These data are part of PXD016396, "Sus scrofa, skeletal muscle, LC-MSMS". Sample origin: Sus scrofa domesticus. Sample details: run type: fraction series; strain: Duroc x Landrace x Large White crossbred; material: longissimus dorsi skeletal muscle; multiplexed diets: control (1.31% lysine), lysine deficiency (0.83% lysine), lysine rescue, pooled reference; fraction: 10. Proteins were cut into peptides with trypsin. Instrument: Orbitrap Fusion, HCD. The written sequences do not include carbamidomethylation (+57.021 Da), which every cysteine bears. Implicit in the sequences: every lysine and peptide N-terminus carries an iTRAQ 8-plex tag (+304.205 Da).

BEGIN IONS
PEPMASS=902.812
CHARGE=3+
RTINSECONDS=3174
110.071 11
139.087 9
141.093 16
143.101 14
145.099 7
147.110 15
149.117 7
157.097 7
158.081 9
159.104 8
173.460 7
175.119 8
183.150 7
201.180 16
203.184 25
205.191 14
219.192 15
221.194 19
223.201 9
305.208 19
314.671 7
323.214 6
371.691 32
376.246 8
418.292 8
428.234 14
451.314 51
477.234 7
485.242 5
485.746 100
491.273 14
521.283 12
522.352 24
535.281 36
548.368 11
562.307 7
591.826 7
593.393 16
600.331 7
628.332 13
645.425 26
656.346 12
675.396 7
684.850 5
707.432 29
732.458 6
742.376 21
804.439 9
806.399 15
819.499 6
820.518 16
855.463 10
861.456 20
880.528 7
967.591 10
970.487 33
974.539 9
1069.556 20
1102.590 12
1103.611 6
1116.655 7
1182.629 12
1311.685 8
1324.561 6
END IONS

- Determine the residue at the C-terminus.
  It is lysine (K).

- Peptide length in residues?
  It has 20 residues.

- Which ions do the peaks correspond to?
  - y1, 451.314
- y2, 548.368
- y3, 645.425
- y3(2+), 323.214
- y4, 732.458
- y5, 819.499
- y8, 1116.655
- b1, 376.246
- b3, 562.307
- b4, 675.396
- b5, 804.439
- b6, 861.456
- b7, 974.539
- b8, 1102.590

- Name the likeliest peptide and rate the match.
  #1 AGELEGLQAQCEPLSSSPPK (confidence 99%)

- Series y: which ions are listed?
  y1, y2, y3, y4, y5 and y8.

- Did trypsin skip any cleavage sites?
  The peptide contains none.

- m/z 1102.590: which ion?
  That peak, m/z 1102.590, is b8: the first 8 residues (AGELEGLQ), charge 1+.

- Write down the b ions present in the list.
  b1, b3, b4, b5, b6, b7 and b8.